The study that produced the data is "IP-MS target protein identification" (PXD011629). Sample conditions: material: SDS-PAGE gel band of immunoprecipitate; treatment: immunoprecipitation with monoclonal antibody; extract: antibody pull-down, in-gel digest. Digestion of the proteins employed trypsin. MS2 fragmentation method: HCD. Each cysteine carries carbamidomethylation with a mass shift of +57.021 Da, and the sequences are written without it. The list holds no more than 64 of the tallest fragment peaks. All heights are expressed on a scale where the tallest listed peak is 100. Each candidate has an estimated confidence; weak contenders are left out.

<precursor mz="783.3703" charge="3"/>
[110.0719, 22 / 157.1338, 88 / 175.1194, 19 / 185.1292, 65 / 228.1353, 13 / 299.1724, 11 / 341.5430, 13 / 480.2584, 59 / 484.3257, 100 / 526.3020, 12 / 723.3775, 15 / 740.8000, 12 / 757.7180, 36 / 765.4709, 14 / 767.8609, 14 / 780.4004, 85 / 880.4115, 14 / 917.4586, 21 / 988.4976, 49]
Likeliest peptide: ALLNNSHYYHM[Oxidation]AHGKDFASR
Assignment confidence: high, 90%
Not ruled out: -
Intensity explained: 68% | Backbone bonds with an ion: 8 of 19 | Protein match: Dihydrolipoyl dehydrogenase, mitochondrial (DLD, P09622) | Location: 90-109 | Protein's organism: Homo sapiens | Precursor neutral mass: 2347.089 Da | Order not fixed by the main ion series: A1-L2, L3-N5, S6-M11, K15-D16, F17-S19
Assignments: 110.07 immonium H, 157.13 a(2)+, 175.12 y(1)+, 185.13 b(2)+, 228.14 int(LN), 480.26 y(4)+, 526.30 b(5)+, 723.38 y(6)+, 780.40 y(7)+, 917.46 y(8)+, 988.50 y(9)+